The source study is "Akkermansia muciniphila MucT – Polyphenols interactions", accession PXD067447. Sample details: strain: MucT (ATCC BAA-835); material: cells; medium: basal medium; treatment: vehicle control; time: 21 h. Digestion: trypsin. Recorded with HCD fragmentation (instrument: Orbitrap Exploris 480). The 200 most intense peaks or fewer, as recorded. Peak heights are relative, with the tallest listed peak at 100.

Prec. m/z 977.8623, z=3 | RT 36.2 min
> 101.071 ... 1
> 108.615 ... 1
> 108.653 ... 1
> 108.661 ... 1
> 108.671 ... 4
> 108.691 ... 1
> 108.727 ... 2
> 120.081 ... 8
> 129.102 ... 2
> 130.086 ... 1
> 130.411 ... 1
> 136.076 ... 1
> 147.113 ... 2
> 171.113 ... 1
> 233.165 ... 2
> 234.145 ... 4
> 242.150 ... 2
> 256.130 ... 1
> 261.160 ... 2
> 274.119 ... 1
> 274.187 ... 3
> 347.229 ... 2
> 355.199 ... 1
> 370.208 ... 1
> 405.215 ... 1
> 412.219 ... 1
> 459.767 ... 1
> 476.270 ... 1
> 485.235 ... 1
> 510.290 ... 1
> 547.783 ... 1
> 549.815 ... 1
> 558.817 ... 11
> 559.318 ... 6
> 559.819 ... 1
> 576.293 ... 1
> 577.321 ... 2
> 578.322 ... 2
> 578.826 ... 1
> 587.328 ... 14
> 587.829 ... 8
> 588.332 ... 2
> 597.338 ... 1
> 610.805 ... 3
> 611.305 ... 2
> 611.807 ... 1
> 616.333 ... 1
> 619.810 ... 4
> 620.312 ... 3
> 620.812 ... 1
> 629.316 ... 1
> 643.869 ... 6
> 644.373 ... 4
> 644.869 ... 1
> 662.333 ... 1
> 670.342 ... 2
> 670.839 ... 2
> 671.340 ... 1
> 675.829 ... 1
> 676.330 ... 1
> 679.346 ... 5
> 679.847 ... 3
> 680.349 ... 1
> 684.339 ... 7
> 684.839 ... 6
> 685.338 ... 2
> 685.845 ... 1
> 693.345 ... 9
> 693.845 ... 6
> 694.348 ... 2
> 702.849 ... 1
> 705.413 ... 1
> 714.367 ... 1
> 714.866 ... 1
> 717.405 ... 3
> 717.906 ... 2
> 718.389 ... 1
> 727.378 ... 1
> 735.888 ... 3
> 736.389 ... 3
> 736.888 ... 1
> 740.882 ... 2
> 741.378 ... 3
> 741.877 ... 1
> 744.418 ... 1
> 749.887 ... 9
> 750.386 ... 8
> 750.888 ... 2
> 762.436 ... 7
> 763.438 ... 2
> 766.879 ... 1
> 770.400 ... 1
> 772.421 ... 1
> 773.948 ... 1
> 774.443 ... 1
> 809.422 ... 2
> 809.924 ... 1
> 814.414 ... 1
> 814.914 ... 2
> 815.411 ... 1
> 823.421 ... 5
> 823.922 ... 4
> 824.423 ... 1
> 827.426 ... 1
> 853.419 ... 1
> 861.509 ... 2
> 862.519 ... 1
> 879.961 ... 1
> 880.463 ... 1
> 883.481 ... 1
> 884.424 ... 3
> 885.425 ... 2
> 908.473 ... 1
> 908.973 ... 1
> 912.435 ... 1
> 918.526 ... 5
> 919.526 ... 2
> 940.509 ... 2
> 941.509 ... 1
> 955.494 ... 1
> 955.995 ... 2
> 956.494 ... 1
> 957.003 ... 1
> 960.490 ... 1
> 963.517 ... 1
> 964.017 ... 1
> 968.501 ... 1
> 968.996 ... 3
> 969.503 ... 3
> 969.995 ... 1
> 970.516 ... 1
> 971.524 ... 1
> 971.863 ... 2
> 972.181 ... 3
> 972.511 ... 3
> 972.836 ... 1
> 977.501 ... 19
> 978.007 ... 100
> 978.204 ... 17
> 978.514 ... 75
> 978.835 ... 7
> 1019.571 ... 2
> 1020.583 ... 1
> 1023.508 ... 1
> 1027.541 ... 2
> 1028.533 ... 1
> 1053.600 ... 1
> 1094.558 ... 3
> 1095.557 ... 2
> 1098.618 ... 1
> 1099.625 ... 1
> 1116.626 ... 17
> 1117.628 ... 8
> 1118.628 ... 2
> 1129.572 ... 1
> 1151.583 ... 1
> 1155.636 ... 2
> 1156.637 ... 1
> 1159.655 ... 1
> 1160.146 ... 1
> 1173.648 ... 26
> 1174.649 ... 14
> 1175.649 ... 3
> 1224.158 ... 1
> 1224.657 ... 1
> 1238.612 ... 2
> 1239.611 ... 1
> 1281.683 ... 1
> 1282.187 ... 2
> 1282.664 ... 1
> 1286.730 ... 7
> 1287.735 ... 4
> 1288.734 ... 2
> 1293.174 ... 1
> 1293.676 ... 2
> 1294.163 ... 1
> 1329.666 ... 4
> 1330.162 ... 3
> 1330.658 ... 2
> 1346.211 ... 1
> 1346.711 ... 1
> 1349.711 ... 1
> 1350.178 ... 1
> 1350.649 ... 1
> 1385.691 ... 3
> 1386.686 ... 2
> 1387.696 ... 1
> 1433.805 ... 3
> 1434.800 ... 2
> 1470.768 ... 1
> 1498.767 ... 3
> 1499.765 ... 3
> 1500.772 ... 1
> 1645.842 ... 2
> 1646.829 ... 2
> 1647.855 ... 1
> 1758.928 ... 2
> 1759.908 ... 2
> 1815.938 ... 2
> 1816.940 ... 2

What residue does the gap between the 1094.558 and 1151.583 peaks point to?
Subtraction gives 57.025, which matches the residue mass of glycine (G) (57.021).

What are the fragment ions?
y1 +K 147.113; y2 +S 234.145; y3 +L 347.229; y4 +E 476.270; y5 +T 577.321; y6 +K 705.413; y7 +G 762.436; y8 +V 861.509; y9 +G 918.526; y9 2+ 459.767; y10 +T 1019.571; y10 2+ 510.290; y11 +P 1116.626; y11 2+ 558.817; y12 +G 1173.648; y12 2+ 587.328; y13 +L 1286.730; y13 2+ 643.869; y14 +F 1433.805; y14 2+ 717.405; y15 2+ +L 773.948; y22 2+ 1159.655; y23 2+ +E 1224.158; y24 2+ +D 1281.683; b3 +AGL 242.150; b4 +Q 370.208; b5 +D 485.235; b8 +ENR 884.424; b10 +PI 1094.558; b10 2+ 547.783; b11 +G 1151.583; b11 2+ 576.293; b12 +S 1238.612; b12 2+ 619.810; b13 +F 1385.691; b13 2+ 693.345; b14 +L 1498.767; b14 2+ 749.887; b15 +F 1645.842; b15 2+ 823.421; b16 +L 1758.928; b16 2+ 879.961; b17 +G 1815.938; b17 2+ 908.473; b25 2+ 1293.174; b26 2+ +L 1349.711; y1-H2O 129.102; y1-NH3 130.086; y11-H2O 1098.618; y11-H2O 2+ 549.815; y12-H2O 1155.636; b12-H2O 2+ 610.805; b13-H2O 2+ 684.339; b14-H2O 2+ 740.882; b14-NH3 2+ 741.378; b15-H2O 2+ 814.414; b15-NH3 2+ 814.914; a2 101.071; a14 1470.768; parent-H2O 3+ 971.863; parent-NH3 3+ 972.181; internal GL 171.113; internal FL-CO 233.165; internal GPT 256.130; internal FL 261.160; internal PIGS 355.199; internal IGSF 405.215; internal PTGVG 412.219; Imm-F 120.081; y11 2+ 13C 559.318; y11 2+ 13C2 559.819; y12 2+ 13C 587.829; y12 2+ 13C2 588.332; b12-H2O 2+ 13C 611.305; b12-H2O 2+ 13C2 611.807; b12 2+ 13C 620.312; b12 2+ 13C2 620.812; y13 2+ 13C 644.373; y13 2+ 13C2 644.869; b13-H2O 2+ 13C 684.839; b13-H2O 2+ 13C2 685.338; b13-H2O 2+ 13C3 685.845; b13 2+ 13C 693.845; b13 2+ 13C2 694.348; y14 2+ 13C 717.906; b14-NH3 2+ 13C 741.877; b14 2+ 13C 750.386; b14 2+ 13C2 750.888; y7 13C 763.438; y15 2+ 13C 774.443; b15-NH3 2+ 13C 815.411; b15 2+ 13C 823.922; b15 2+ 13C2 824.423; y8 13C 862.519; b16 2+ 13C 880.463; b8 13C 885.425; b17 2+ 13C 908.973; y9 13C 919.526; parent-NH3 3+ 13C 972.511; y10 13C 1020.583; b10 13C 1095.557; y11-H2O 13C 1099.625; y11 13C 1117.628; y11 13C2 1118.628; y12-H2O 13C 1156.637; y12 13C 1174.649; y12 13C2 1175.649; y23 2+ 13C 1224.657; b12 13C 1239.611; y24 2+ 13C 1282.187; y13 13C 1287.735; y13 13C2 1288.734; b25 2+ 13C 1293.676; b13 13C 1386.686; b13 13C2 1387.696; y14 13C 1434.800; b14 13C 1499.765; b14 13C2 1500.772; b17 13C 1816.940

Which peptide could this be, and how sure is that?
#1 AGLQDENRPIGSFLFLGPTGVGKTELSK (confidence 0.99)

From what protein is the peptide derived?
Chaperone protein ClpB (clpB, B2UQD4), residues 592 to 619.

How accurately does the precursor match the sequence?
From the calculated m/z, 977.8573, an error of +5.1 ppm follows.

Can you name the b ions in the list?
b3, b4, b5, b8, b10, b11, b12, b13, b14, b15, b16, b17, b25 and b26.

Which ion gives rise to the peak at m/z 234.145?
At m/z 234.145: y2, corresponding to the last 2 residues (SK), charge 1+.